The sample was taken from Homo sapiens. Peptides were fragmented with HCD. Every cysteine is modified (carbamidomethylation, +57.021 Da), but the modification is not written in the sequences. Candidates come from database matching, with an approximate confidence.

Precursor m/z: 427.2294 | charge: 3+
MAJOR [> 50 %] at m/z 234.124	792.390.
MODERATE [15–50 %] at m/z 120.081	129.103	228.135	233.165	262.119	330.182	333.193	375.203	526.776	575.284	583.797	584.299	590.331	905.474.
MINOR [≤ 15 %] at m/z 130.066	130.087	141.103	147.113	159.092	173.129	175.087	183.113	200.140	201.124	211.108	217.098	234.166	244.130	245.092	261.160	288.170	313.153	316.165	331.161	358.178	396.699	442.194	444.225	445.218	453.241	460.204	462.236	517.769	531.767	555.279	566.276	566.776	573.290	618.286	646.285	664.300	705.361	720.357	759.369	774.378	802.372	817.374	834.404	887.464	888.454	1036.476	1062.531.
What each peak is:
ion	m/z
Imm-F	120.08
y1-18	129.10
y1-17	130.09
y1	147.11
Imm-W	159.09
int IS-28	173.13
int IS-18	183.11
a2	200.14
int IS	201.12
b2-17	211.11
b2	228.14
int FI-28	233.17
int NF-28	234.12
int DK	244.13
int FI	261.16
int NF	262.12
int SDK-18	313.15
y2-17	316.17
int SDK	331.16
y2	333.19
b3-17	358.18
b3	375.20
y6^2	396.70
y3-18	444.23
y7^2	453.24
int SDKE	460.20
y3	462.24
y8-18^2	517.77
y8^2	526.78
y9-17^2	575.28
y9^2	583.80
y9^2+i	584.30
y4	590.33
y5	705.36
y6-18	774.38
y6	792.39
y7-18	887.46
y7-17	888.45
y7	905.47
Leading candidate: INFISDKEWK (secure, 99%)
Mods: none
Molecular formula: C60H90N14O17
Error: +4.3 ppm
Explained intensity: 82%
Cleavages seen: 9 of 9
Species: Homo sapiens
Residues whose order the peaks leave open: none